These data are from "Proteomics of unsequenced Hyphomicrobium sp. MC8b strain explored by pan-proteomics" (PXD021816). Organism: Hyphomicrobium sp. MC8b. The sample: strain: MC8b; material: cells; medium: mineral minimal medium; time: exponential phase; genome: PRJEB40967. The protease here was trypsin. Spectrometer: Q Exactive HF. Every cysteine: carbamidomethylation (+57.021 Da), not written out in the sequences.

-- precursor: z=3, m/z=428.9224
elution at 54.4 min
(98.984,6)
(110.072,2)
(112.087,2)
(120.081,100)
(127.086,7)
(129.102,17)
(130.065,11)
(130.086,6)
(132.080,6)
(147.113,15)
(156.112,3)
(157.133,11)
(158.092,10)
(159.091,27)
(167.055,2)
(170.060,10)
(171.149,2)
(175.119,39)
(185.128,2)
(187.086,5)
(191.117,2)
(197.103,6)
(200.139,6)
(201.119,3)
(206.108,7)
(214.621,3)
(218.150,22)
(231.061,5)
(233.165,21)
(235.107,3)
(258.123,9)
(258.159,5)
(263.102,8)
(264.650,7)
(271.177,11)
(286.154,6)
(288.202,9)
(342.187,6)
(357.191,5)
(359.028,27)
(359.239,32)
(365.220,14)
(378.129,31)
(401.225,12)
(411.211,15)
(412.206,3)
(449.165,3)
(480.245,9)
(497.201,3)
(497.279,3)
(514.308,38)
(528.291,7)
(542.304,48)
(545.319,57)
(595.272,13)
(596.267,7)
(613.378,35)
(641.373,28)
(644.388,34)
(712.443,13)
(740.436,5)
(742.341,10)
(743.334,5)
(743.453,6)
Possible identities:
* RGQSLVVWAIR (confidence 99%)
PTMs: none
Chemical formula: C58H97N19O14
Error: -0.7 ppm
Observed mass: 1283.745 Da
Stretches of unproven order: R1-Q3, S4-L5
Ion assignments:
(98.984,6) = ?
(110.072,2) = ?
(112.087,2) = immonium R-17
(120.081,100) = ?
(127.086,7) = ?
(129.102,17) = ?
(130.065,11) = ?
(130.086,6) = ?
(132.080,6) = ?
(147.113,15) = ?
(156.112,3) = ?
(157.133,11) = int AI-28
(158.092,10) = y1-17
(159.091,27) = immonium W
(167.055,2) = ?
(170.060,10) = ?
(171.149,2) = ?
(175.119,39) = y1
(185.128,2) = int AI
(187.086,5) = ?
(191.117,2) = ?
(197.103,6) = b2-17
(200.139,6) = ?
(201.119,3) = ?
(206.108,7) = b4-18(2+)
(214.621,3) = ?
(218.150,22) = ?
(231.061,5) = ?
(233.165,21) = ?
(235.107,3) = ?
(258.123,9) = int WA
(258.159,5) = int VW-28
(263.102,8) = ?
(264.650,7) = y4-17(2+)
(271.177,11) = y2-17
(286.154,6) = int VW
(288.202,9) = y2
(342.187,6) = b3
(357.191,5) = int VWA
(359.028,27) = ?
(359.239,32) = y3
(365.220,14) = ?
(378.129,31) = ?
(401.225,12) = ?
(411.211,15) = b4-18
(412.206,3) = ?
(449.165,3) = ?
(480.245,9) = ?
(497.201,3) = ?
(497.279,3) = ?
(514.308,38) = a5
(528.291,7) = y4-17
(542.304,48) = b5
(545.319,57) = y4
(595.272,13) = ?
(596.267,7) = ?
(613.378,35) = a6
(641.373,28) = b6
(644.388,34) = y5
(712.443,13) = a7
(740.436,5) = b7
(742.341,10) = ?
(743.334,5) = ?
(743.453,6) = y6